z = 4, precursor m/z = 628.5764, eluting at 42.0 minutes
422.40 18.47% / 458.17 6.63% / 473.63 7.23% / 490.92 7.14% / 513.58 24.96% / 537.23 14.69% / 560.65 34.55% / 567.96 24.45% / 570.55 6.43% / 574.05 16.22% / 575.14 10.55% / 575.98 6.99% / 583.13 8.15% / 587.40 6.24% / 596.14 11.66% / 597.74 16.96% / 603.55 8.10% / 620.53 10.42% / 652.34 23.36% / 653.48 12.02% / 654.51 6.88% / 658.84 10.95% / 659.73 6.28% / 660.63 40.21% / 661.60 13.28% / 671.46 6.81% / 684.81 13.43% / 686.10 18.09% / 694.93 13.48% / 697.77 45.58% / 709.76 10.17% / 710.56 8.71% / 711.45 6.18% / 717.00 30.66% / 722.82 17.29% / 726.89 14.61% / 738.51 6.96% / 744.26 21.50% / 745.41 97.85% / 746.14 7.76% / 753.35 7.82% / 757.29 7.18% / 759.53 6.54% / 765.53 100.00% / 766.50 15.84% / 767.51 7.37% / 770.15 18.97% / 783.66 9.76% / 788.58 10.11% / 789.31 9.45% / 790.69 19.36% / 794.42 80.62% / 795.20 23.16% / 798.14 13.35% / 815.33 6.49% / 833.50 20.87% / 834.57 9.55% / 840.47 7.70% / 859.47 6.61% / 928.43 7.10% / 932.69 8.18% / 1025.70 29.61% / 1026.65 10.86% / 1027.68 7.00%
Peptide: MSKDLEEVKAKVQPYLDDFQK
Probability: 99%
Could also be: none found
Monoisotopic mass: 2510.2727 Da | Precursor error: +1.5 ppm | Backbone bonds with an ion: 9 of 20 | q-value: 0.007 | Stretches of unproven order: S2-E7, K9-Q13, F19-K21
Matched peaks: y_3+ at 422.40, y_4+ at 537.23, y_5+ at 652.34, y_6+ at 765.53, y_7+ at 928.43, y_8++ at 513.58, y_13++ at 790.69, y_14+++ at 560.65, y_20+++ at 794.42, b_7+ at 833.50, b_8+ at 932.69, b_13++ at 744.26, b_18+++ at 697.77, y_8+ or y_17++ at 1025.70, y_5+ isotope at 653.48, y_6+ isotope at 766.50, b_7+ isotope at 834.57

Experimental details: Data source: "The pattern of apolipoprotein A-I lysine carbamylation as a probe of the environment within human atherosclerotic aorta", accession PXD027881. Sample origin: Homo sapiens. Protein digestion was performed with Glu-C. Setup: Orbitrap Fusion Lumos, CID. Fragment tolerance: 0.5 m/z.